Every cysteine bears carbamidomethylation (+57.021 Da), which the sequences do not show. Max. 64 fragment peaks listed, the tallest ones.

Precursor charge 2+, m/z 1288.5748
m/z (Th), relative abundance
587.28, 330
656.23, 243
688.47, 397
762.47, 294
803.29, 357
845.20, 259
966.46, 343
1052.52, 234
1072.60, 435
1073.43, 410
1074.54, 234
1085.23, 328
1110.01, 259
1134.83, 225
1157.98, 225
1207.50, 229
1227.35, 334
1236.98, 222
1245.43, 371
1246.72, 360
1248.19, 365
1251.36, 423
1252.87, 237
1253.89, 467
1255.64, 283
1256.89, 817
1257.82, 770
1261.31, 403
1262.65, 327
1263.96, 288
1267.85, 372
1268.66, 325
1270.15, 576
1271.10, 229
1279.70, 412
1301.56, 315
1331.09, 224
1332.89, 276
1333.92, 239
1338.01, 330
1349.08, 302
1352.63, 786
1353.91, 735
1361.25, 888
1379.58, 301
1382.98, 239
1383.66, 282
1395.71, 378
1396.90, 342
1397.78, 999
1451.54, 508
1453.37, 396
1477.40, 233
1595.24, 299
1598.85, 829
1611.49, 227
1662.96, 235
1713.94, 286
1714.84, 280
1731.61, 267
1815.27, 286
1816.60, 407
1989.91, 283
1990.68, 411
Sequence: LMDTSDVTDFVNNSAYDTPDLDK
Estimated probability: 0.90
Mods: none
Formula: C109H166N26O44S
Calculated monoisotopic mass: 2575.1272 Da
Explained intensity: 21%
Cleavages seen: 9 of 22
Precursor neutral mass: 2575.135 Da
Order taken from the database: L1-V7, N12-A15, P19-K23
Assigned peaks:
587.28  y5
688.47  y6 +T
803.29  y7 +D
966.46  y8 +Y
1352.63  y12
1451.54  y13 +V
1598.85  y14 +F
1713.94  y15 +D
762.47  b7
1989.91  b18
1279.70  precursor-H2O^2+
1714.84  y15 isotope

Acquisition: The sample material stems from Eubacterium limosum. Recorded for this sample: strain: ATCC 8486; genome: CP019962.1; material: cells; treatment: gamma-butyrobetaine as growth substrate; dose: 50 mM; medium: defined anaerobic low salt medium. The protein sample was treated with trypsin for digestion. The mass spectrometer used for acquisition was Orbitrap Fusion. The fragment scans are low resolution (about ±0.5 m/z).